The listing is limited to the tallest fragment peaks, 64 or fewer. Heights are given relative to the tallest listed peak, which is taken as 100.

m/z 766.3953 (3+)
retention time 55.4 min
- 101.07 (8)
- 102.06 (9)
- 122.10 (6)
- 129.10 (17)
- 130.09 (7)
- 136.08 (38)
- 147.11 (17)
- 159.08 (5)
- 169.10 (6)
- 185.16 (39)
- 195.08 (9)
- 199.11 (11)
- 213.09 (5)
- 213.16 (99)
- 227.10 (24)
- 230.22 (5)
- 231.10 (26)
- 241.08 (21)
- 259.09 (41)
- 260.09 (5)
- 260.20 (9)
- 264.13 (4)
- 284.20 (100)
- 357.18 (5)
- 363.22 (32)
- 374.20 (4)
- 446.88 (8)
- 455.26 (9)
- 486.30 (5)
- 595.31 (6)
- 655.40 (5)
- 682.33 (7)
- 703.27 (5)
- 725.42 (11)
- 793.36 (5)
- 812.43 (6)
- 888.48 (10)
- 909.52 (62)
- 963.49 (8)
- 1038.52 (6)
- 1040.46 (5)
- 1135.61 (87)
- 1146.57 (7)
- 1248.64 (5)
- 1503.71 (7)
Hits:
1. EELPYSRTGLLVEQSGDYIK (prob. 90%)
Matched intensity: 41% | Neutral mass: 2296.164 Da | Order not fixed by the main ion series: P4-L10, L11-Q14, G16-Y18
Marked peaks:
147.11 → y1
260.20 → y2
595.31 → y5
682.33 → y6
963.49 → y17^2
259.09 → b2
1146.57 → b10
129.10 → y1-H2O
130.09 → y1-NH3
793.36 → y7-NH3
241.08 → b2-H2O
102.06 → a1
231.10 → a2
260.09 → SGD internal
284.20 → GLL internal
374.20 → LPY internal
101.07 → immonium Q
136.08 → immonium Y

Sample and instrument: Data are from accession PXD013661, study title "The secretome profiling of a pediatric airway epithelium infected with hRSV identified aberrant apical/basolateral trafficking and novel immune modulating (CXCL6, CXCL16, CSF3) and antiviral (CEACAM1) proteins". organism=Homo sapiens. Secretome of well-differentiated pediatric bronchial epithelial cultures was profiled after hRSV infection or mock infection. Apical and basolateral secretions were collected at 96 hours post-infection from cultures of three donors and compared by label-free proteomics. The sample: material: well-differentiated pediatric bronchial epithelial cell culture secretome; time: 96 hours post-infection. Proteins were cut into peptides with trypsin. Measured on Q Exactive (HCD).